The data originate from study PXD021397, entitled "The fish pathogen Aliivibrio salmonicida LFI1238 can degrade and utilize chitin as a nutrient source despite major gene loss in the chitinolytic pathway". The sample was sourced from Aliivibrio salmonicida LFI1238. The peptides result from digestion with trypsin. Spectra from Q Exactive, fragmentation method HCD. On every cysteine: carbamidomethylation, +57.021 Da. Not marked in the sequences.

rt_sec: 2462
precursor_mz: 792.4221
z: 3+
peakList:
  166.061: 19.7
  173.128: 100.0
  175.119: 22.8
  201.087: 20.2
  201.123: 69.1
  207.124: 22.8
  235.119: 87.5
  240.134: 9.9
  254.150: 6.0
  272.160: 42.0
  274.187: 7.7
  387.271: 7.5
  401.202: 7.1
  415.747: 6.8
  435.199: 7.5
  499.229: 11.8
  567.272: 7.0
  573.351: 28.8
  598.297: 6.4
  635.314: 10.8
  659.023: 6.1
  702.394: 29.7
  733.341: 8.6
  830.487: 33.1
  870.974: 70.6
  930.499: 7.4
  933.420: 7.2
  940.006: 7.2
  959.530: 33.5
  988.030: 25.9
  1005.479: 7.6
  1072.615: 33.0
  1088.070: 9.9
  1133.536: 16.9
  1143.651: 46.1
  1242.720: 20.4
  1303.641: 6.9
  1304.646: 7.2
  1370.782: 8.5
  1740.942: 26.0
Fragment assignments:
173.13 → a2
175.12 → y1
201.09 → internal-AE
201.12 → b2
207.12 → internal-PH-CO
235.12 → internal-PH
254.15 → b3-H2O
272.16 → b3
274.19 → y2
387.27 → y3
401.20 → b4
415.75 → y6^2+
435.20 → internal-AEPH
499.23 → internal-PSWQ
567.27 → b10^2+
573.35 → y4
598.30 → internal-PSWQV
635.31 → b6
702.39 → y5
733.34 → internal-PHPSWQ
830.49 → y6
870.97 → y14^2+
930.50 → y15-H2O^2+
959.53 → y7
988.03 → y16^2+
1005.48 → b9
1072.62 → y8
1088.07 → y18^2+
1133.54 → b10
1143.65 → y9
1242.72 → y10
1303.64 → b12
1304.65 → b12 13C
1370.78 → y11
1740.94 → y14
Peptide matches: {"SLAEPHPSWQVALEKEWLVR": "very strong"}
Theoretical neutral mass: 2374.2434 Da
Explained intensity: 95%
Cleavages seen: 15 of 19
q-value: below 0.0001
Source protein: Exported protein (VSAL_II0361, B6EQY5)
Location: 358-377
Taxon: Aliivibrio salmonicida
Measured neutral mass: 2374.244 Da
Residues the ladder does not order: S1-L2, P5-H6, P7-W9